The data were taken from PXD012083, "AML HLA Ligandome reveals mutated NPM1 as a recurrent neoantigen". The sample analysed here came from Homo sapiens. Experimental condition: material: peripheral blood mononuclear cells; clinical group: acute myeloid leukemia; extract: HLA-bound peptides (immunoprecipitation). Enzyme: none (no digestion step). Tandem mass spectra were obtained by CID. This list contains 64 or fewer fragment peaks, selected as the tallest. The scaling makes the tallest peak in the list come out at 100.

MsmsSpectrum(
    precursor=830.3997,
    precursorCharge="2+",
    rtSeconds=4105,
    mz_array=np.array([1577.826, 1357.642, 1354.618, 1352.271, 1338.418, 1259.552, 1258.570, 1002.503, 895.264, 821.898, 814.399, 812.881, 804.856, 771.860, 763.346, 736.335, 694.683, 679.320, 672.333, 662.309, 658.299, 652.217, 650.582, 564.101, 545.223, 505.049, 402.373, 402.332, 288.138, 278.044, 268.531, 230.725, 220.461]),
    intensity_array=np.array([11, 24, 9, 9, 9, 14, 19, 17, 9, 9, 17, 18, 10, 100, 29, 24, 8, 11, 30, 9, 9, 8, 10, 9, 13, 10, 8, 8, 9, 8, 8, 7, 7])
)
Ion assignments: y9+ at 1002.503; b5+ at 545.223; b6+ +I at 658.299; b7+ +R at 814.399; b11+ at 1258.570; b12+ +V at 1357.642; b12++ at 679.320; b13++ +N at 736.335; b14++ +A at 771.860; b14-NH3++ at 763.346; precursor-NH3++ at 821.898
Candidates:
  NTEEAIRDNSQVNAV (confident)
Modifications: none | Chemical formula: C66H110N22O28 | Precursor mass error: -0.7 ppm | Backbone bonds with an ion: 7 of 14 | Protein: Caveolae-associated protein 2 (CAVIN2, O95810) | Taxon: Homo sapiens | Observed mass: 1658.785 Da